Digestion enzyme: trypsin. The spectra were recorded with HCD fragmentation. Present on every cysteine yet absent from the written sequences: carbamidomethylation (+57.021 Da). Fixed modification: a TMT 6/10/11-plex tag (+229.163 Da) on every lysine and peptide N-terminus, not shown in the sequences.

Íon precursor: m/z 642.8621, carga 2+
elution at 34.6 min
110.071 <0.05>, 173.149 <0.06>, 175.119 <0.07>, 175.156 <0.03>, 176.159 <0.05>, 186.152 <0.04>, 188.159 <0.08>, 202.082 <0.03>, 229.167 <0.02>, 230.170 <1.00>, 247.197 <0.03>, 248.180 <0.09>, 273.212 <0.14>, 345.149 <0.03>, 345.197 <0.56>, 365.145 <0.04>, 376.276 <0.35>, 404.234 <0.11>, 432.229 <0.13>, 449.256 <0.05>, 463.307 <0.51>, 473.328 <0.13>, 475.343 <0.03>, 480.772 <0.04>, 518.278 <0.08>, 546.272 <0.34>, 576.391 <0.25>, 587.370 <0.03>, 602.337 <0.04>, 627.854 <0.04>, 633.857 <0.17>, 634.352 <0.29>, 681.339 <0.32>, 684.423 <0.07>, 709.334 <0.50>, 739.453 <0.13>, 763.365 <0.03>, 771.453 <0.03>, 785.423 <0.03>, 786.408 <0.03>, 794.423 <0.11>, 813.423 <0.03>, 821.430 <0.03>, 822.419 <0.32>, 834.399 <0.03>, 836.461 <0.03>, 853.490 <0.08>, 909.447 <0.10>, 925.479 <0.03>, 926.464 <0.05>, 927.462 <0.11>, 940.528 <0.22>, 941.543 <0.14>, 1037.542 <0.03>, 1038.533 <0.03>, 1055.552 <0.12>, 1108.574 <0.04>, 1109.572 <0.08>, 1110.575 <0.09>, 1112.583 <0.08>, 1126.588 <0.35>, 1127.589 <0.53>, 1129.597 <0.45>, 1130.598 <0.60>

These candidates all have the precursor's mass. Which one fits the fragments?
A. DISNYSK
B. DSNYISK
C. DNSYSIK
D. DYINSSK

B fits best.

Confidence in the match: very high
What each peak is:
202.082: SN internal
230.170: tag ion
345.197: b1
365.145: SNY internal
376.276: y1
404.234: a2
432.229: b2
463.307: y2
518.278: a3
546.272: b3
576.391: y3
633.857: parent-H2O^2+
634.352: parent-NH3^2+
681.339: a4
709.334: b4
739.453: y4
794.423: a5
822.419: b5
853.490: y5
909.447: b6
940.528: y6